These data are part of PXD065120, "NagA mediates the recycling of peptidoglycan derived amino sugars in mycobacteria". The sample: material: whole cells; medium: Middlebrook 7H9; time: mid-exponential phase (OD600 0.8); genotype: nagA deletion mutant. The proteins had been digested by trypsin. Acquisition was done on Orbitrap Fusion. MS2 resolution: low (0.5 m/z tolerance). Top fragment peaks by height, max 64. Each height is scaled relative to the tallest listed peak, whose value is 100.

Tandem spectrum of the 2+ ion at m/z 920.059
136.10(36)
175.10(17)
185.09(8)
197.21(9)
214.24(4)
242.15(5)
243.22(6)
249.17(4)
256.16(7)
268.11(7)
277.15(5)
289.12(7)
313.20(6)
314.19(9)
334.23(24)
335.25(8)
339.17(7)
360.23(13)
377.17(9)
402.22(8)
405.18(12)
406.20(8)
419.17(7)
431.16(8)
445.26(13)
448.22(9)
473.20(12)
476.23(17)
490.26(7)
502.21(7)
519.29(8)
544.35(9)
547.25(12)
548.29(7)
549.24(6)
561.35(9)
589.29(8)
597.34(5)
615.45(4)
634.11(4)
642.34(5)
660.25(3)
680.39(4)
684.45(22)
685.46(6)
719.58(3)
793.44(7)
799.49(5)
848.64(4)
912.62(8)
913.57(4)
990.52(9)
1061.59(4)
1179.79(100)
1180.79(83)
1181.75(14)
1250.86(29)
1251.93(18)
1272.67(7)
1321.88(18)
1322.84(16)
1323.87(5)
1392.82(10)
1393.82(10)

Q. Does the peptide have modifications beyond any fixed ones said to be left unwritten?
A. No modifications to list.

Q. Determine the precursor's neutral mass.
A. 1838.103 Da = 2 × (m/z − 1.00728).

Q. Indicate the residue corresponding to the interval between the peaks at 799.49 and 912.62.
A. Gap of 113.13 observed, consistent with residue mass 113.08 for leucine or isoleucine (L/I).

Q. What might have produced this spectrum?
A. LGYLAAAPAVIDALLLVR
ID confidence: 99%

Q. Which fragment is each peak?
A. immonium Y 136.10; y1 175.10; y2-H2O 256.16; b3 334.23; a5 490.26; a6 561.35; b6 589.29; b7-H2O 642.34; y6 684.45; y6 iso1 685.46; y7 799.49; y8 912.62; y8 iso1 913.57; y11 1179.79; y11 iso1 1180.79; y12 1250.86; y12 iso1 1251.93; y13 1321.88; y13 iso1 1322.84; y14 1392.82; y14 iso1 1393.82

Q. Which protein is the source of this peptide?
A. Histidinol-phosphate aminotransferase (hisC, A0QX82), residues 240 to 257.

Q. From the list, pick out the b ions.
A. b3 and b6.